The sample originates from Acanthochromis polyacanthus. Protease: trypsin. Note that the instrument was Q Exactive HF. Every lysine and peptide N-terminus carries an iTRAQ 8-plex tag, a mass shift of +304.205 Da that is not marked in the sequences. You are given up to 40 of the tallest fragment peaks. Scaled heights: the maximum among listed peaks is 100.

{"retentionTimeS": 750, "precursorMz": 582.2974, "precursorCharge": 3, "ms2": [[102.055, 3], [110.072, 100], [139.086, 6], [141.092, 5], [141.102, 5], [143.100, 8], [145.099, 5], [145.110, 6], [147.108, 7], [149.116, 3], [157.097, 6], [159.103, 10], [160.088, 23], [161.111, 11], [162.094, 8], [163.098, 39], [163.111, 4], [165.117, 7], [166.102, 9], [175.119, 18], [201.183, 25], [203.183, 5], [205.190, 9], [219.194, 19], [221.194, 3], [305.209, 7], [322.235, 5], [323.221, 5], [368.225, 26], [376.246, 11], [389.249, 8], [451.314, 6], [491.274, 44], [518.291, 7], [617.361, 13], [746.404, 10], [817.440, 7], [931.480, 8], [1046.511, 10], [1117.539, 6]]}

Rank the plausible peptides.
1. ADHADNAEVEITR (99%)

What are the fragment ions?
immonium E = 102.055; immonium H = 110.072; y1 = 175.119; whole tag = 305.209; b1 = 376.246; y3 = 389.249; b2 = 491.274; y4 = 518.291; y5 = 617.361; y6 = 746.404; y7 = 817.440; y8 = 931.480; y9 = 1046.511; y10 = 1117.539

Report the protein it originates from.
cAMP-dependent protein kinase type II-alpha regulatory subunit (A0A3Q1G9M2), residues 307 to 319; number of other genes with the same peptide: 1.

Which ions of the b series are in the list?
b1 and b2.

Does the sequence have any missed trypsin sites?
None.

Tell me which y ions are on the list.
y1, y3, y4, y5, y6, y7, y8, y9 and y10.